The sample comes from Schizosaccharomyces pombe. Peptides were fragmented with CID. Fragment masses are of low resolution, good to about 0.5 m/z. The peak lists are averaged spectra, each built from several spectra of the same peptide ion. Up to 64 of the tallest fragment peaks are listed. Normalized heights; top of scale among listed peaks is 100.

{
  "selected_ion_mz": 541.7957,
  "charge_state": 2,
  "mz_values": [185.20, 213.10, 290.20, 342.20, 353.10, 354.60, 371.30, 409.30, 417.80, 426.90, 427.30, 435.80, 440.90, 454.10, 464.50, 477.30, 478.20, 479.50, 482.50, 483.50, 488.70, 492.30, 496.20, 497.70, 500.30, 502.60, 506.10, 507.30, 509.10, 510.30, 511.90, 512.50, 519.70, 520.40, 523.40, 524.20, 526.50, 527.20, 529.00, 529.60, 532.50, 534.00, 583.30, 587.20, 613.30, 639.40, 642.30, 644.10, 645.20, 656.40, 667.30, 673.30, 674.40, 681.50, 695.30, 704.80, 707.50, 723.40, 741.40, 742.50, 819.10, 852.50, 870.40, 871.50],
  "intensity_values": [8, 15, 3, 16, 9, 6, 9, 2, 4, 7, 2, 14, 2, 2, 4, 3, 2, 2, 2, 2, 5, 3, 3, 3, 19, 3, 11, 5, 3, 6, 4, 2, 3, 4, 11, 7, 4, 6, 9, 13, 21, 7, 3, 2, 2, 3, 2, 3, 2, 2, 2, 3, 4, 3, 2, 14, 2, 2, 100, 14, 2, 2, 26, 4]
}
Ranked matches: {"VIEPGSPLDR": "99%"}
Mods: none; Formula: C47H79N13O16; Bond coverage: 5 of 9; Protein match: Protein sts5 (sts5, O74454); Residues: 653-662; Species: Schizosaccharomyces pombe
Marked peaks: 185.20: a2, 213.10: b2, 290.20: y2, 342.20: b3, 371.30: y7(2+), 435.80: y8(2+), 496.20: b5, 500.30: y4, 583.30: b6, 723.40: y7-H2O, 741.40: y7, 742.50: y7 13C, 852.50: y8-H2O, 870.40: y8, 871.50: y8 13C